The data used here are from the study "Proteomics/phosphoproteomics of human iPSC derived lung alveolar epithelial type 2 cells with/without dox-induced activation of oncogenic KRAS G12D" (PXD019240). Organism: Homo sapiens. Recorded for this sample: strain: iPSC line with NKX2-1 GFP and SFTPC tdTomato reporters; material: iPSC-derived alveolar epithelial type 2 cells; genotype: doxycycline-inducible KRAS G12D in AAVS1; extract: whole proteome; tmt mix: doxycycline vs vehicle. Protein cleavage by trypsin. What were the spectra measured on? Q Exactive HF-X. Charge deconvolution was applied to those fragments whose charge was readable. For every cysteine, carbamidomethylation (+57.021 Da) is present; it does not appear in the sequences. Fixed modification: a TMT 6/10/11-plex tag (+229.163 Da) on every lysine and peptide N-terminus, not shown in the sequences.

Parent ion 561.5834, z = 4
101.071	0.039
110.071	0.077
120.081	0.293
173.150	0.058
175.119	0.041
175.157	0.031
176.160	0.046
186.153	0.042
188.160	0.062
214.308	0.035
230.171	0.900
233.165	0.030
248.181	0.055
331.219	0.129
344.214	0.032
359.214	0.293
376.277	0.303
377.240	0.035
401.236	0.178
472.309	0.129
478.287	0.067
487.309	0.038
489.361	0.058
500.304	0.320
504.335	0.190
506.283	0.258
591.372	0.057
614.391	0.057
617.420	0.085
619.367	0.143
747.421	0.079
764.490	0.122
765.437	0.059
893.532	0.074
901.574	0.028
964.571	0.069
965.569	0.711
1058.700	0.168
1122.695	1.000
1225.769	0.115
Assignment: NGVIFQEGGEKHLK
Match confidence: 90%
Molecular formula: C93[13C]12H170N23[15N]3O27 | Calculated monoisotopic mass: 2242.3042 Da | Mass error: +0.1 ppm | Matched intensity: 36% | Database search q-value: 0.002 | Source protein: THO complex subunit 2 (THOC2, Q8NI27) | Neutral mass: 2242.304 Da | Stretches of unproven order: I4-H12
Labelled peaks: cleaved tag = 230.17, b3 = 500.30, y1 = 376.28, imm(F) = 120.08, b2 = 401.24, a3 = 472.31, imm(H) = 110.07, y2 = 489.36, imm(Q) = 101.07, b1 = 344.21